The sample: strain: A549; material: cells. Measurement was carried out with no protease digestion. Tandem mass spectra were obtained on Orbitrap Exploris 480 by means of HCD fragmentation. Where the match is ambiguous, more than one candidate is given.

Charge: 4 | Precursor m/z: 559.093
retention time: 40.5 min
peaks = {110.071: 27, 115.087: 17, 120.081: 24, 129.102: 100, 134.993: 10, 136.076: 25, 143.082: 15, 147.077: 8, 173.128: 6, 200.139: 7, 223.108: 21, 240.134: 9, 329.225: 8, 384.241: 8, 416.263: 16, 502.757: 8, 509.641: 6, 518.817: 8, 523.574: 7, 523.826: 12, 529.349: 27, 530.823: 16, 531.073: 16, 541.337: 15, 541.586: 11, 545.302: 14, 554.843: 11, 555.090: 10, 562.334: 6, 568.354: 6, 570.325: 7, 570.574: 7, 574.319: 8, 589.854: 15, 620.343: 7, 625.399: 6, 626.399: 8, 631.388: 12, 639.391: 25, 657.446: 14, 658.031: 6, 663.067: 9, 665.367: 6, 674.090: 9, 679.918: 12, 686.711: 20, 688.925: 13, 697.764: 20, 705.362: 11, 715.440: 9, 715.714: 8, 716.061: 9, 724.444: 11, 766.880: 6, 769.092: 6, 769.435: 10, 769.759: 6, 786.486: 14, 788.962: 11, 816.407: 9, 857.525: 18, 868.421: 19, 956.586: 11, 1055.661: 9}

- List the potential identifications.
  AAAKIRKENPVVVAEKIQRI [very strong, 99%]

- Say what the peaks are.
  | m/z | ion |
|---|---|
| 115.087 | a2 |
| 143.082 | b2 |
| 329.225 | y5^2+ |
| 416.263 | y3 |
| 523.574 | y18^4+ |
| 523.826 | y18^4+ M+1 |
| 529.349 | y4 |
| 541.337 | y19^4+ |
| 541.586 | y19^4+ M+1 |
| 554.843 | parent-17^4+ |
| 555.090 | parent-17^4+ M+1 |
| 589.854 | b11^2+ |
| 626.399 | y11^2+ |
| 631.388 | y16^3+ |
| 639.391 | b12^2+ |
| 657.446 | y5 |
| 674.090 | y17^3+ |
| 679.918 | b13-18^2+ |
| 688.925 | b13^2+ |
| 697.764 | y18^3+ |
| 715.440 | b14-18^2+ |
| 724.444 | b14^2+ |
| 786.486 | y6 |
| 788.962 | b15^2+ |
| 857.525 | y7 |
| 956.586 | y8 |
| 1055.661 | y9 |